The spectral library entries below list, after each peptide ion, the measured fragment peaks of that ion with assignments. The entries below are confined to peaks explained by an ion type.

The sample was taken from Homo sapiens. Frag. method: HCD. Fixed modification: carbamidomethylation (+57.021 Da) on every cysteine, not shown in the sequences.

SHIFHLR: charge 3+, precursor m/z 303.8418
110.072 78 immonium H
120.082 25 immonium F
158.094 3 y1-NH3
175.120 30 y1
197.104 12 a2
207.089 6 b2-H2O
213.136 31 y3++
223.156 19 int. HI-CO
225.099 53 b2
233.166 13 int. IF-CO
251.152 12 int. HI
257.141 4 int. FH-CO
261.161 3 int. IF
271.177 7 y2-NH3
274.831 100 y6+++
285.136 6 int. FH
286.670 16 y4++
288.204 75 y2
297.837 6 precursor-H2O+++
311.661 3 b5++
320.173 3 b3-H2O
338.184 27 b3
343.213 16 y5++
398.221 10 int. HIF
408.238 3 y3-NH3
411.743 13 y6++
425.264 53 y3
457.256 2 a4
467.240 2 b4-H2O
485.255 5 b4
555.309 2 y4-NH3
572.334 51 y4
685.417 9 y5
Confidence in the match: almost certain, 99%

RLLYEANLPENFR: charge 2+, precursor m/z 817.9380
112.088 8 immonium R-NH3
120.081 14 immonium F
136.076 8 immonium Y
157.109 12 y1-H2O
158.093 8 y1-NH3
175.119 29 y1
183.150 5 int. LP-CO
211.145 7 int. LP
227.103 10 int. PE
234.124 8 int. NF-CO
253.166 16 b2-NH3
262.118 7 int. NF
305.161 8 y2-NH3
322.188 8 y2
341.146 16 int. PEN
366.251 5 b3-NH3
383.276 6 b3
419.204 15 y3-NH3
436.232 42 y3
488.215 8 int. PENF
518.346 6 a4
529.316 6 b4-NH3
546.338 7 b4
645.299 23 y5-NH3
647.390 9 a5
658.361 9 b5-NH3
662.327 28 y5
675.384 30 b5
746.420 8 b6
775.415 9 y6
808.935 10 precursor-H2O++
809.426 100 precursor-NH3++
843.439 10 b7-NH3
860.469 28 b7
889.458 7 y7
945.553 48 a8
956.517 11 b8-NH3
960.493 39 y8
973.550 42 b8
1089.536 11 y9
1171.653 10 a10
1172.651 10 a10 13C
1182.621 7 b10-NH3
1199.647 27 b10
1252.594 12 y10
1313.690 12 b11
1365.688 19 y11
1478.767 22 y12
Confidence in the match: almost certain, 99%

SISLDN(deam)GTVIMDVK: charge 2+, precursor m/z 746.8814
104.053 5 immonium M
129.102 18 y1-H2O
130.087 5 y1-NH3
147.113 11 y1
173.129 100 a2
183.113 3 b2-H2O
201.123 47 b2
229.118 5 int. LD
246.181 12 y2
270.145 15 b3-H2O
288.157 12 b3
316.150 6 int. SLD
361.210 6 y3
383.231 3 b4-H2O
492.249 15 y4
605.333 14 y5
670.301 5 b7-H2O
704.406 7 y6
862.475 17 y8
977.499 16 y9
1074.518 5 y10-H2O
1092.525 37 y10
1205.612 13 y11
1274.624 3 y12-H2O
1292.641 33 y12
Confidence in the match: almost certain, 99%